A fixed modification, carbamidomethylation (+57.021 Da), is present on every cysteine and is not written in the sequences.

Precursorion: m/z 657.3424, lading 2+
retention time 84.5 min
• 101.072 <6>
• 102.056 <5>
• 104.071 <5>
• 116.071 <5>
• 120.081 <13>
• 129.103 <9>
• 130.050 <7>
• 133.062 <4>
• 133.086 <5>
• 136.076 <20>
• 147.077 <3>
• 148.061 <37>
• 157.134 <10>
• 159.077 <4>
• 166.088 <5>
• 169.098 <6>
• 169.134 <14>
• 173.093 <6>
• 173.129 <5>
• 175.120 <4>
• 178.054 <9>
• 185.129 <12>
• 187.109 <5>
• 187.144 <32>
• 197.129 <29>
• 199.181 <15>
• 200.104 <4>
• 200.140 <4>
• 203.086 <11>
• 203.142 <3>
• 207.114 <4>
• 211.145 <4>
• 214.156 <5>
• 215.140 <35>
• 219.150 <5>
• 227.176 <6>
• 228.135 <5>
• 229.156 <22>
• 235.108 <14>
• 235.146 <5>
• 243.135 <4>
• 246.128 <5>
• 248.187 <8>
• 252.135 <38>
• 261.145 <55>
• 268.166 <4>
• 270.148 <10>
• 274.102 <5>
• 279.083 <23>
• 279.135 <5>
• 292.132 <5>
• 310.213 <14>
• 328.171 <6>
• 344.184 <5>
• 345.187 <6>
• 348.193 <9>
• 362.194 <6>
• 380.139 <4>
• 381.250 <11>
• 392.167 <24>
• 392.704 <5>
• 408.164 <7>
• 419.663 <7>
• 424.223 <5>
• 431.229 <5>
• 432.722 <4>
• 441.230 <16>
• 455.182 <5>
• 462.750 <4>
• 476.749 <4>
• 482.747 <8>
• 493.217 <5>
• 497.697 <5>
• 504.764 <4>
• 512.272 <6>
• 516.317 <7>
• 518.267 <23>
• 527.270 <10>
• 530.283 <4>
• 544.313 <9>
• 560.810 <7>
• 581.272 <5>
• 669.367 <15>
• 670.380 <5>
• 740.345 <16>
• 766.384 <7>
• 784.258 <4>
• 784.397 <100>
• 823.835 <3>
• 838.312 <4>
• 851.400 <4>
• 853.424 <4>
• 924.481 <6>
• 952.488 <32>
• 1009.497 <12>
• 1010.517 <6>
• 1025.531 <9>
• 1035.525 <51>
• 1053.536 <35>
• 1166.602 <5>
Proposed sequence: ALVRNDDPATLE (high)
Elemental formula: C55H92N16O21
Theoretical neutral mass: 1312.6623 Da
Precursor error: +6.0 ppm
Backbone bonds with an ion: 7 of 11
Marked peaks: 102.056 (immonium E) | 130.050 (y1-H2O) | 148.061 (y1) | 157.134 (a2) | 169.098 (int(PA)) | 173.093 (int(AT)) | 185.129 (b2) | 187.144 (int(TL-CO)) | 197.129 (int(TL-H2O)) | 215.140 (int(TL)) | 243.135 (y2-H2O) | 252.135 (int(PAT-H2O)) | 261.145 (y2) | 270.148 (int(PAT)) | 344.184 (y3-H2O) | 362.194 (y3) | 392.704 (b7++) | 432.722 (b8-NH3++) | 441.230 (b8++) | 476.749 (b9++) | 512.272 (y5-H2O) | 518.267 (b10-H2O++) | 527.270 (b10++) | 530.283 (y5) | 669.367 (b6) | 766.384 (b7-H2O) | 784.397 (b7) | 952.488 (b9) | 1035.525 (b10-H2O) | 1053.536 (b10)

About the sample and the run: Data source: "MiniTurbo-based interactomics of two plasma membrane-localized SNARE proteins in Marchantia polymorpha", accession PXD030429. organism=Marchantia polymorpha. Proteins were proteolysed with trypsin. Recorded with HCD fragmentation (instrument: Q Exactive).